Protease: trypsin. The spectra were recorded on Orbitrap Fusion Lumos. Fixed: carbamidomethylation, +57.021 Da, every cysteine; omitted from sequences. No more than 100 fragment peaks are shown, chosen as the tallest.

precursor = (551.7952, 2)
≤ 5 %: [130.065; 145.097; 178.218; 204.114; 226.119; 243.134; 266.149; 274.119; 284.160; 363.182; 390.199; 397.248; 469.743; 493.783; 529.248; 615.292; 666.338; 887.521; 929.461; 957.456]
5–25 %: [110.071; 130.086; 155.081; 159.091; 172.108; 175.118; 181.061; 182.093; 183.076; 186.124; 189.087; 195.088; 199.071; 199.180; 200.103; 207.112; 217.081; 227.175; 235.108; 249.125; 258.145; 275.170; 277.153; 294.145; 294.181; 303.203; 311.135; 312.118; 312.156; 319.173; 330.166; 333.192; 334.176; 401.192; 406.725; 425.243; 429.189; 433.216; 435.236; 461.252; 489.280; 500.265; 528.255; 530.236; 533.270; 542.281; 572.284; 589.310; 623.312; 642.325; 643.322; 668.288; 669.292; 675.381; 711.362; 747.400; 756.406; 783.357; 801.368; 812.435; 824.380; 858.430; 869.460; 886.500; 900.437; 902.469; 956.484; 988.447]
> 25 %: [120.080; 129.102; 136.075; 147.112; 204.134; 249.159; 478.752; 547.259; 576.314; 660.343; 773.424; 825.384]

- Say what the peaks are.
  175.118 → y1
319.173 → y3
433.216 → y4
547.259 → y5
660.343 → y6
773.424 → y7
217.081 → b2
330.166 → b3
529.248 → y5-H2O
530.236 → y5-NH3
643.322 → y6-NH3
756.406 → y7-NH3
199.071 → b2-H2O
312.156 → b3-H2O
425.243 → b4-H2O
189.087 → a2

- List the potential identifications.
  ESILINNGSR
Chance of being right: 99%
Probably co-isolated: LYGVYDNEK [z=2] - y1 147.112, b2 277.153, b3 334.176, y3 390.199, y5 668.288, y7 824.380, b7 825.384